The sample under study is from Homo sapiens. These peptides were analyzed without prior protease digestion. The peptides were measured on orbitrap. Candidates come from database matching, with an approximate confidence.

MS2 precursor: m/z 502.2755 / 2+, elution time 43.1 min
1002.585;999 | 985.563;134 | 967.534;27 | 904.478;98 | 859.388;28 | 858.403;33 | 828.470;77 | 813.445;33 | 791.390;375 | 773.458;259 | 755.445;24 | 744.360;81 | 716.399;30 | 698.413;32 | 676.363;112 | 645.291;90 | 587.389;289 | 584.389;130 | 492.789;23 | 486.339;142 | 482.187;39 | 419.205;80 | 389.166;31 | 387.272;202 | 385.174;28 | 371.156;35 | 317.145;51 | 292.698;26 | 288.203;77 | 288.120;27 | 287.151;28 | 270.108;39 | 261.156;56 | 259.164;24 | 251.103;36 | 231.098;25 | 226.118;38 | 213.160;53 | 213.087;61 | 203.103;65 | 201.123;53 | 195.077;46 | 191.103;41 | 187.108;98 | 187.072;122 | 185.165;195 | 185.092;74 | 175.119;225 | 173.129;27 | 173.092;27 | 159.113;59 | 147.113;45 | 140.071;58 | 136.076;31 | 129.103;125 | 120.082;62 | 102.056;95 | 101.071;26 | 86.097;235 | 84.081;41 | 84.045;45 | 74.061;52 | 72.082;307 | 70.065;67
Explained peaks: y1 +R = 175.12, y2 +L = 288.20, y3 +V = 387.27, y4 +V = 486.34, y5 +T = 587.39, y7 +GE = 773.46, b2 +ET = 231.10, b3 +G = 288.12, y7-H2O = 755.45, b2-H2O = 213.09, b3-H2O = 270.11, a1 = 102.06, a2 = 203.10, internal-TGET = 389.17, immonium V = 72.08, immonium T = 74.06, immonium E-H2O = 84.05, immonium L/I = 86.10
Sequence: ETGETVVLR (prob. 99%)
Modifications: none
From protein: Triple functional domain protein (TRIO, O75962)
Species: Homo sapiens